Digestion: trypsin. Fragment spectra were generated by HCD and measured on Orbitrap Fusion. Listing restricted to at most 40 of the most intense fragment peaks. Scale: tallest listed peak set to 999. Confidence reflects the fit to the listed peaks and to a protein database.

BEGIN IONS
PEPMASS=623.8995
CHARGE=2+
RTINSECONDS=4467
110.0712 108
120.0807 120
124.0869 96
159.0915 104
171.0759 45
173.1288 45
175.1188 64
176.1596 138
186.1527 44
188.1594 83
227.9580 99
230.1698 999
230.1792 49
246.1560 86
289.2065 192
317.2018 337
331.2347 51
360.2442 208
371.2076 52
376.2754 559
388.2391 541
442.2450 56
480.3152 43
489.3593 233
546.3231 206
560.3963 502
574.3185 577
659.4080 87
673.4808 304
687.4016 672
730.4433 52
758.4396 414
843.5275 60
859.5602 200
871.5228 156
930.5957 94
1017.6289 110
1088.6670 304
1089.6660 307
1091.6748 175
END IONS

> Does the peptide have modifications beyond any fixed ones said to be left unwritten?
Yes. Reportable: a TMT 6/10/11-plex tag on the N-terminus and a TMT 6/10/11-plex tag on K7.

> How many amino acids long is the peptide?
Its length is 7 residues.

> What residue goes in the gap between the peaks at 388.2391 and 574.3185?
Observed difference: 186.0794. Matching residue: tryptophan (W). Residue mass: 186.0793.

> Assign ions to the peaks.
159.0915: immonium W
230.1698: whole tag
289.2065: a1
317.2018: b1
360.2442: a2
371.2076: internal AWL
376.2754: y1
388.2391: b2
442.2450: internal AWLA
489.3593: y2
546.3231: a3
560.3963: y3
574.3185: b3
659.4080: a4
673.4808: y4
687.4016: b4
730.4433: a5
758.4396: b5
843.5275: a6
859.5602: y5
871.5228: b6
930.5957: y6

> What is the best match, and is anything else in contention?
(tmt)-SAWLALK(tmt), probability 0.99

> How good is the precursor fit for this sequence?
theoretical_mz=623.8998; error=-0.5 ppm.

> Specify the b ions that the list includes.
b1, b2, b3, b4, b5 and b6.

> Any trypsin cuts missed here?
No site was missed.

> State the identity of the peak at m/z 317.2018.
The ion b1 accounts for m/z 317.2018: the first residue (S), charge 1+.